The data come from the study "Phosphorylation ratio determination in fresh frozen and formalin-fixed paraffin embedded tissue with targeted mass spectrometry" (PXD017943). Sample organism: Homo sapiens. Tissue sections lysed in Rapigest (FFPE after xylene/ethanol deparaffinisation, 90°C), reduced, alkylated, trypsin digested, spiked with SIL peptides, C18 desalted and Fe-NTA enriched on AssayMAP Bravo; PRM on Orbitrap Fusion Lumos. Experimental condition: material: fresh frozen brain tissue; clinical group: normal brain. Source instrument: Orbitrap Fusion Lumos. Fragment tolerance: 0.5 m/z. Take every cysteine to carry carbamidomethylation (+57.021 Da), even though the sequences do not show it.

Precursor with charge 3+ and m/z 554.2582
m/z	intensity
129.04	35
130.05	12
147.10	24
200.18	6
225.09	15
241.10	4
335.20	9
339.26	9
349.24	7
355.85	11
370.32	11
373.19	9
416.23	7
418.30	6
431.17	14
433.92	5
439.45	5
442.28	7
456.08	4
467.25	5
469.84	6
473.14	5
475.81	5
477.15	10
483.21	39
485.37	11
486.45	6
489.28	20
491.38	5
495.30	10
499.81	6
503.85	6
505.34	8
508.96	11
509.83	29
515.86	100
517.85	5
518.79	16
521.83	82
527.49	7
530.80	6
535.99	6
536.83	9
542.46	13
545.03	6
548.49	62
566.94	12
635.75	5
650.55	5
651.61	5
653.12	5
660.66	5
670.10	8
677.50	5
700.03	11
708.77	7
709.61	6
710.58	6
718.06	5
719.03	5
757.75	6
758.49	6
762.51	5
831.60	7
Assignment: HSHS(ph)PASS(ph)PKPLKK
Probability correct: 80%
Next best: HSHS(ph)PAS(ph)SPKPLKK 15%
Taxon: Homo sapiens | Precursor neutral mass: 1659.753 Da
Explained peaks for the leading candidate: 147.10 -> y1 +K | 485.37 -> y4 +PLK | 710.58 -> y6 +PK | 355.85 -> y6++ | 439.45 -> y7++ +S(ph) | 483.21 -> y8++ +S | 566.94 -> y10++ +PA | 650.55 -> y11++ +S(ph) | 719.03 -> y12++ +H | 762.51 -> y13++ +S | 508.96 -> y13+++ | 225.09 -> b2 +HS | 129.04 -> y1-H2O | 370.32 -> y3-H2O | 517.85 -> y10-H3PO4++ | 670.10 -> y12-H3PO4++ | 431.17 -> b4-H3PO4 | 475.81 -> b9-H3PO4++ | 515.86 -> b9-H2O++ | 708.77 -> b13-H3PO4++ | 521.83 -> prec-H3PO4+++ | 548.49 -> prec-H2O+++